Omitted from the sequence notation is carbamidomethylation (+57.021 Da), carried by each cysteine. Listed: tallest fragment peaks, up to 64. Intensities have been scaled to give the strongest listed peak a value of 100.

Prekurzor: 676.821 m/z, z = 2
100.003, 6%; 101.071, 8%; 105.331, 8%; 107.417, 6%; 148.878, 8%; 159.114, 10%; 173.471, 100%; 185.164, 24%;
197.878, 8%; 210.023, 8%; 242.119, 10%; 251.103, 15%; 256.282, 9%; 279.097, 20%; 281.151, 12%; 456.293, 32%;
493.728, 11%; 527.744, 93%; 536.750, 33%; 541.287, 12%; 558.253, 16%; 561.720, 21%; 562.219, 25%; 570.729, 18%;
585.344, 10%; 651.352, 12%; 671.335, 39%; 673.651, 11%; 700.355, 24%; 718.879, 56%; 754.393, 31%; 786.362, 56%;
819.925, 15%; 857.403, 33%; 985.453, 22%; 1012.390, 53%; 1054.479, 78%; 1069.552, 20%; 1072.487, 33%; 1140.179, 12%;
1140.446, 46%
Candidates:
  NDKEALDAQSVY: 99%
Molecular formula: C57H89N15O23; Monoisotopic mass: 1351.6256 Da; Intensity explained: 40%; Backbone bonds with an ion: 6 of 11; Specificity: one end was not made by the enzyme
Ion assignments:
101.071,Imm-Q
281.151,y_2
527.744,b_10-H2O(2+)
536.750,b_10(2+)
558.253,b_5
671.335,b_6
786.362,b_7
857.403,b_8
985.453,b_9
1054.479,b_10-H2O
1072.487,b_10

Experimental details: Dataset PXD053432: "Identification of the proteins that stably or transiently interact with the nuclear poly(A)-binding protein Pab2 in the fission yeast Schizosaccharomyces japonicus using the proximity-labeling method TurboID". The analysed material came from Schizosaccharomyces japonicus. The study asks which proteins stably or transiently associate with the nuclear poly(A)-binding protein Pab2 in fission yeast Schizosaccharomyces japonicus, as part of work on Pab2's role in centromeric heterochromatin. Biotinylated proteins from a strain expressing Pab2-TurboID were compared with those from the untagged parental strain. Experimental condition: material: vegetative cells; genotype: Pab2-TurboID fusion; treatment: bait: Pab2-TurboID proximity labeling; extract: streptavidin enrichment of biotinylated proteins. The protease used was trypsin. Instrument and fragmentation method: Orbitrap Fusion, HCD.